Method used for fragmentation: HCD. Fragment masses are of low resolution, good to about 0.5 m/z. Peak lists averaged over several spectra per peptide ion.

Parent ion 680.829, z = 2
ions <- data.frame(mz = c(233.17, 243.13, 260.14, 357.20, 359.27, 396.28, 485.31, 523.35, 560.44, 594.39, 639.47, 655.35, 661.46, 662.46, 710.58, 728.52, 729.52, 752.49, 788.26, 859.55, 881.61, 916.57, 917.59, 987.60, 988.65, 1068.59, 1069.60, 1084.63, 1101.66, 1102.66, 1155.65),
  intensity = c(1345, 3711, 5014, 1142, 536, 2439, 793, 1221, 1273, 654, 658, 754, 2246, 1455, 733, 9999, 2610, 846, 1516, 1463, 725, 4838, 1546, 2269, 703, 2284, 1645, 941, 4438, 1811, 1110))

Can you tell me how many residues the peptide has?
It contains 12 residues.

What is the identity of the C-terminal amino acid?
Lysine, written K.

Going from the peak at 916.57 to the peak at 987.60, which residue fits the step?
For a gap of 71.03, the match is alanine (A), with residue mass 71.04.

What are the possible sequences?
- MQNAGMPANIWK (prob. 99%)

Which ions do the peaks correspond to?
243.13 b2-NH3 | 260.14 b2 | 357.20 b3-NH3 | 485.31 b5-NH3 | 560.44 y4 | 710.58 y6-H2O | 728.52 y6 | 729.52 y6 iso1 | 859.55 y7 | 916.57 y8 | 917.59 y8 iso1 | 987.60 y9 | 988.65 y9 iso1 | 1084.63 y10-NH3 | 1101.66 y10 | 1102.66 y10 iso1

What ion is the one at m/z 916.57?
That's y8 at m/z 916.57, in other words the last 8 residues (GMPANIWK), charge 1+.

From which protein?
Lon protease homolog 2, peroxisomal (LON1, P93647), residues 310 to 321.

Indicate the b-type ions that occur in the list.
b2.